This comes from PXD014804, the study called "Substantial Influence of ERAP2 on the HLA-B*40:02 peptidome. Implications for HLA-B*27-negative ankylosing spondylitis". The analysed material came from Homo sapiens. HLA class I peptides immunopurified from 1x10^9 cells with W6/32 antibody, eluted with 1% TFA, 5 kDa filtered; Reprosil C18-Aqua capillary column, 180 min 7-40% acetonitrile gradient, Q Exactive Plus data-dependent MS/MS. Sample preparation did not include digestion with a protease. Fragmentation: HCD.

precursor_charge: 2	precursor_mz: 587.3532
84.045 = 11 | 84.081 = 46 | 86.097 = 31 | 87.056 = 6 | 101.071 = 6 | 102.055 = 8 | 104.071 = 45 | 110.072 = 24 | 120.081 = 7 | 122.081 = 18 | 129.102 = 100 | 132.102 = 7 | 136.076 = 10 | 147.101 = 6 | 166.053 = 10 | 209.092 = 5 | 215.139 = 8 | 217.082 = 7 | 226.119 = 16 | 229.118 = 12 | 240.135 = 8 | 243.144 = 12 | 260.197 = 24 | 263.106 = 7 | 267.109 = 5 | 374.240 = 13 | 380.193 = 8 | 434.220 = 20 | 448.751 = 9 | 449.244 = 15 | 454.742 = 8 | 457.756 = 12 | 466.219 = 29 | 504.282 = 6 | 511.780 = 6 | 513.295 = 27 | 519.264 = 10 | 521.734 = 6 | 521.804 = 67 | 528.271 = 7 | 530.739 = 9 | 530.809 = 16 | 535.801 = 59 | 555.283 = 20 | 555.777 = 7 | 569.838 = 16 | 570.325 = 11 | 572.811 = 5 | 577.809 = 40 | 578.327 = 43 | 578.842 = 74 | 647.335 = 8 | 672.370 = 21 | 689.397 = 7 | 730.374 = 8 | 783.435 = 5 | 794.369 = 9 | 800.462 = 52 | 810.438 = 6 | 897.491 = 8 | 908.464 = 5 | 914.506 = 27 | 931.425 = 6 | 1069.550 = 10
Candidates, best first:
* REVSSLKNKL (0.90)
PTMs: none
Precursor mass error: +3.5 ppm
Matched intensity: 39%
Protein: Myosin-9 (MYH9, P35579)
Residues: 1912-1921
Organism: Homo sapiens
Residues whose order the peaks leave open: R1-L6
Peaks accounted for: p-NH3²⁺ 578.842, b9²⁺ 521.804, b7 800.462, imm(K-NH3) 84.081, imm(L/I) 86.097, b9-NH3²⁺ 513.295, b8 914.506, y2 260.197, b6 672.370, b8-NH3²⁺ 449.244, y3 374.240, b8²⁺ 457.756, imm(E-H2O) 84.045, b8-H2O²⁺ 448.751, imm(E) 102.055, y1 132.102, imm(N) 87.056, b7-NH3 783.435